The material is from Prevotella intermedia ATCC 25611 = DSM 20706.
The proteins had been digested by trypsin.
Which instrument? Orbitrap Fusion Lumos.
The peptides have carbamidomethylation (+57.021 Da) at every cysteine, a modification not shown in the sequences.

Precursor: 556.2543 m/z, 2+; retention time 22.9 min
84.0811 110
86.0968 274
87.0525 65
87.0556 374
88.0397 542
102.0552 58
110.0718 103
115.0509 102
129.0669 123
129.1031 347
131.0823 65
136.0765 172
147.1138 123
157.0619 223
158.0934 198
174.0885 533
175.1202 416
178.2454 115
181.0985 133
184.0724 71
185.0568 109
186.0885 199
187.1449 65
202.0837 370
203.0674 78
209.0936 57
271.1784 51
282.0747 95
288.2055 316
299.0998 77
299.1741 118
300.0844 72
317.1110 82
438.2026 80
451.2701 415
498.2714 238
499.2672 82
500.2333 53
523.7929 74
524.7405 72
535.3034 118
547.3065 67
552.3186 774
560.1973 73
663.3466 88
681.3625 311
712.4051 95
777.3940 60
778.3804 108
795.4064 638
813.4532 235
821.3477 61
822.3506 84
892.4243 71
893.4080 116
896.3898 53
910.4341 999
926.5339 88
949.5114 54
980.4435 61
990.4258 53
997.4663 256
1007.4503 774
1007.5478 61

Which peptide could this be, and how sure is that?
1. NSDNETYLR	0.99

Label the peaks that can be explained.
m/z 86.0968: immonium L/I
m/z 87.0556: a1
m/z 88.0397: immonium D
m/z 102.0552: immonium E
m/z 136.0765: immonium Y
m/z 158.0934: y1-NH3
m/z 174.0885: a2
m/z 175.1202: y1
m/z 184.0724: b2-H2O
m/z 185.0568: b2-NH3
m/z 202.0837: b2
m/z 203.0674: int. SD
m/z 271.1784: y2-NH3
m/z 288.2055: y2
m/z 299.0998: b3-H2O
m/z 300.0844: b3-NH3
m/z 317.1110: b3
m/z 451.2701: y3
m/z 552.3186: y4
m/z 560.1973: b5
m/z 663.3466: y5-H2O
m/z 681.3625: y5
m/z 777.3940: y6-H2O
m/z 778.3804: y6-NH3
m/z 795.4064: y6
m/z 892.4243: y7-H2O
m/z 893.4080: y7-NH3
m/z 910.4341: y7
m/z 980.4435: y8-NH3
m/z 997.4663: y8
Looks chimeric with: GGAIPELGEIR [z=2] - b2 115.0509, b3 186.0885, b4 299.1741, y7 813.4532, y8 926.5339